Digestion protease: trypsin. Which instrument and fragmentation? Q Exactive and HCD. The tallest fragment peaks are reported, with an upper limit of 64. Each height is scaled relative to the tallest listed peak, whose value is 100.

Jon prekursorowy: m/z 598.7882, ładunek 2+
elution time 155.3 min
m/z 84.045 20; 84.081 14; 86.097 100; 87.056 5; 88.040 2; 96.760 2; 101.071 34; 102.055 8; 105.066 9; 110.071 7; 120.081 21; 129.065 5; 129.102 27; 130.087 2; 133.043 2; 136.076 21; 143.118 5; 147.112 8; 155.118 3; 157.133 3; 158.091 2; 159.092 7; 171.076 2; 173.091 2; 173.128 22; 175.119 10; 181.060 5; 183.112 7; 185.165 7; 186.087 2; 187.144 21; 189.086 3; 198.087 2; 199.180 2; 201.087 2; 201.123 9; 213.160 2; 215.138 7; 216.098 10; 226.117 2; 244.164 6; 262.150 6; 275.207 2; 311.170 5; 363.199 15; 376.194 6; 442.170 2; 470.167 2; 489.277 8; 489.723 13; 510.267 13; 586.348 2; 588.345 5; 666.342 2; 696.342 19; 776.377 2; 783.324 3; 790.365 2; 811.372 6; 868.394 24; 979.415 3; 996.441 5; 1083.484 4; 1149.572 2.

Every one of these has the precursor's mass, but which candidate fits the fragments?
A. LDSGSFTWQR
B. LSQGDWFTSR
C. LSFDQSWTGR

B, sequence LSQGDWFTSR. Number of matched b and y ions: 2 for A, 9 for B and 4 for C.

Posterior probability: 0.99
Peaks accounted for: 84.045 [imm(Q-17)], 86.097 [imm(L/I)], 88.040 [imm(D)], 101.071 [imm(Q)], 120.081 [imm(F)], 158.091 [y1-17], 159.092 [imm(W)], 171.076 [int(TS-18)], 173.128 [a2], 175.119 [y1], 183.112 [b2-18], 186.087 [int(QG)], 189.086 [int(TS)], 198.087 [int(SQ-18)], 201.123 [b2], 216.098 [int(SQ)], 262.150 [y2], 311.170 [b3-18], 363.199 [y3], 489.723 [y8-18^2], 510.267 [y4], 696.342 [y5], 811.372 [y6], 868.394 [y7], 1083.484 [y9]